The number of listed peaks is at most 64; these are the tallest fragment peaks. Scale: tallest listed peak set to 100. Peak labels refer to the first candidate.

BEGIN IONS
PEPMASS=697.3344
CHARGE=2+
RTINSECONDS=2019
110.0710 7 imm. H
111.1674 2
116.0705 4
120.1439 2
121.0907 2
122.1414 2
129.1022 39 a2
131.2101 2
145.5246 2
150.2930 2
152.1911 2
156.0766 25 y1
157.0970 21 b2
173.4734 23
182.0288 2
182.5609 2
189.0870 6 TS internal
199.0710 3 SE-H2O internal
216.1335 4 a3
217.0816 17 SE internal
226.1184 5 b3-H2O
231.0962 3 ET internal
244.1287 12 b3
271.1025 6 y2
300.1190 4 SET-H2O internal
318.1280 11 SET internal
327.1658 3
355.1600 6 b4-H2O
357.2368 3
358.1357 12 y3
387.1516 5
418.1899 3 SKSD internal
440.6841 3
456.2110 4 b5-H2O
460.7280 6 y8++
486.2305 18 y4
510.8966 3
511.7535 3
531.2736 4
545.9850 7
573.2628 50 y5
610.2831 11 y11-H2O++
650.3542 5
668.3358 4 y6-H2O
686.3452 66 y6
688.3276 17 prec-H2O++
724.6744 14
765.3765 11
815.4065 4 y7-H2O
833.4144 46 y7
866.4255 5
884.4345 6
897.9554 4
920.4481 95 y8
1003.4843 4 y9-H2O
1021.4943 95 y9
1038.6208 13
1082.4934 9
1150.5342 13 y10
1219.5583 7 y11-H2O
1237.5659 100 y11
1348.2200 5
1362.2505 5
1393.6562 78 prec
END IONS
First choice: GVSETSFLSKSDH
Reliability: 99%
Calculated mass: 1392.6521 Da
Error: +1.5 ppm
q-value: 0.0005
Observed mass: 1392.654 Da

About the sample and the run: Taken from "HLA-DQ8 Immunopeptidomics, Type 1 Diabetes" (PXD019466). The sample originates from Homo sapiens. The sample: material: B lymphoblastoid cells (EBV-transformed), HLA-DQ8 immunopurified peptides; extract: anti-HLA-DQ immunoaffinity, acid elution. Measurement was carried out with no protease digestion. Data acquired on Orbitrap Fusion.